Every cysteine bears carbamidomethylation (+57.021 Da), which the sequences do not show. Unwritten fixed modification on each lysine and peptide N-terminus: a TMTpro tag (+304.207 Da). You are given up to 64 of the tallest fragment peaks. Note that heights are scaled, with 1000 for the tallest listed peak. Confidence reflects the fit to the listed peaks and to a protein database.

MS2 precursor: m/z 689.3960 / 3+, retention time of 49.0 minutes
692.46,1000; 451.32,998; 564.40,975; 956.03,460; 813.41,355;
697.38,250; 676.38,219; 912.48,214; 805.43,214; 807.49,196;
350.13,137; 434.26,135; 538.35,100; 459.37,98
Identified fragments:
451.32 → y_1
564.40 → y_2
692.46 → y_3
807.49 → y_4
434.26 → b_1
676.38 → b_3
805.43 → b_4
Suggested sequence: EELERQAVDQIK - 0.99
Molecular formula: C77[13C]14H154N20[15N]4O29; Calculated mass: 2065.1665 Da; Bond coverage: 7 of 11; From protein: Ezrin (EZR, P15311); Residues: 401-412

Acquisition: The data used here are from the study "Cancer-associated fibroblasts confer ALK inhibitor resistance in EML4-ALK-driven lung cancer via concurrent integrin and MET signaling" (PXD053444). Sampled organism(s): Homo sapiens. Enzyme: trypsin. For these measurements the instrument was Q Exactive.